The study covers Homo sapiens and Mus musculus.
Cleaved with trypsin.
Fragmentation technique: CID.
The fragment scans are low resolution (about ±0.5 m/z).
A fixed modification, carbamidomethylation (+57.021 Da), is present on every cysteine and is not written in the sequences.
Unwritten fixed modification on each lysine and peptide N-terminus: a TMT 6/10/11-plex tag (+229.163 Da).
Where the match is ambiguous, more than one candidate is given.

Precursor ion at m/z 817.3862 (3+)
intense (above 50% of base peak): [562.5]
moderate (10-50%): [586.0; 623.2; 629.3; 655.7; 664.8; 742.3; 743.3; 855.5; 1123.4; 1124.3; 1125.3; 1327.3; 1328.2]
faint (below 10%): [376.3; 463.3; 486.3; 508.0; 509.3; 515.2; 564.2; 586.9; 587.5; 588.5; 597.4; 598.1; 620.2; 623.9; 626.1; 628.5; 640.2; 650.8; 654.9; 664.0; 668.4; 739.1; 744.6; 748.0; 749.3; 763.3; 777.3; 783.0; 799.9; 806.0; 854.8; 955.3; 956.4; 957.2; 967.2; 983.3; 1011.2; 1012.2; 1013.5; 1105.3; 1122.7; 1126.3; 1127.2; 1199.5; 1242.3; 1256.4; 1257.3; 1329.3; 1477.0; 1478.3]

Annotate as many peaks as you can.
y1 +K 376.3
y2 +S 463.3
y3 +C 623.2
y6 +GDC 955.3
y8 +PA 1123.4
y8²⁺ 562.5
y10²⁺ +GA 626.1
y11²⁺ +G 654.9
y14²⁺ +SSE 806.0
y15²⁺ +P 854.8
b2 +QQ 486.3
b5 +AGQ 742.3
b8 +PSS 1013.5
b10 +EG 1199.5
b11 +G 1256.4
b12²⁺ +A 664.8
y8-H2O 1105.3
b9-H2O 1124.3
b12-H2O²⁺ or b12-NH3²⁺ 655.7
b5 iso1 743.3
y6 iso1 956.4
b9-H2O iso1 1125.3
b11 iso1 1257.3

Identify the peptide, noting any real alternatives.
QQAGQPSSEGGAPAGDCCSK 99%

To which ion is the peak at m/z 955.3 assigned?
m/z 955.3 is labelled y6, which refers to the last 6 residues (GDCCSK), charge 1+.

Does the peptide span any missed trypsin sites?
None were missed.

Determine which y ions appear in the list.
y1, y2, y3, y6, y8, y10, y11, y14 and y15.

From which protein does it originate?
Protein phosphatase 1 regulatory subunit 3G (Ppp1r3g, Q9CW07, Mus musculus), residues 98 to 117.